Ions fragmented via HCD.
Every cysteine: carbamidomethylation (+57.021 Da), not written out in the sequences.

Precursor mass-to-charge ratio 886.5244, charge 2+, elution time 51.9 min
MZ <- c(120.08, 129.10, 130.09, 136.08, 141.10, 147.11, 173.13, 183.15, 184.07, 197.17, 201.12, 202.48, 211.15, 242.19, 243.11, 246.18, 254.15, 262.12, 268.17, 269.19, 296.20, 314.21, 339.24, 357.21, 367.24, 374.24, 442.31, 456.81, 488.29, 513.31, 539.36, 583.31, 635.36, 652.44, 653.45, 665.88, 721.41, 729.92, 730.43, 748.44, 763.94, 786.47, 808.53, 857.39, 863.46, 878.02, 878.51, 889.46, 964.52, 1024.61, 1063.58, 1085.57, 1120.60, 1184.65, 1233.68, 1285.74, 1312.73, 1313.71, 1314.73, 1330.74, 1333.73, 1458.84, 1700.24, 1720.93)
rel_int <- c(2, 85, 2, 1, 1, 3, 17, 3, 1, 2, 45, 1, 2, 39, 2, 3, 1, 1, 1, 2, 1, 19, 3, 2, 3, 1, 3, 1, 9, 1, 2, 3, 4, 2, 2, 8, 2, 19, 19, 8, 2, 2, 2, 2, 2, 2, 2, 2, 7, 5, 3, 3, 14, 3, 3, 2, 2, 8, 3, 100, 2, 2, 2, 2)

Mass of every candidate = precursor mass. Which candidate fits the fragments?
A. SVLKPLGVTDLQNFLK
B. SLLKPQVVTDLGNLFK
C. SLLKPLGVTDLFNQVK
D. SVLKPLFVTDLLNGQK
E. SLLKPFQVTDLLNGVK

C, i.e. SLLKPLGVTDLFNQVK. Matched b and y ions per candidate: 1 for A, 11 for B, 24 for C, 1 for D and 13 for E.

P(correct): 0.99
Fragment assignments: 147.11 y1, 246.18 y2, 374.24 y3, 488.29 y4, 635.36 y5, 748.44 y6, 863.46 y7, 964.52 y8, 1063.58 y9, 1120.60 y10, 1233.68 y11, 1330.74 y12, 665.88 y12^2, 1458.84 y13, 729.92 y13^2, 786.47 y14^2, 201.12 b2, 314.21 b3, 442.31 b4, 539.36 b5, 652.44 b6, 808.53 b8, 1024.61 b10, 763.94 b14^2, 129.10 y1-H2O, 130.09 y1-NH3, 357.21 y3-NH3, 1312.73 y12-H2O, 1313.71 y12-NH3, 721.41 y13-NH3^2, 296.20 b3-H2O, 173.13 a2, 878.02 p-NH3^2, 183.15 PL-CO internal, 211.15 PL internal, 242.19 LK internal, 243.11 NQ internal, 262.12 FN internal, 268.17 PLG internal, 339.24 LKP internal, 367.24 PLGV internal, 583.31 PLGVTD internal, 120.08 F immonium, 730.43 y13^2 M+1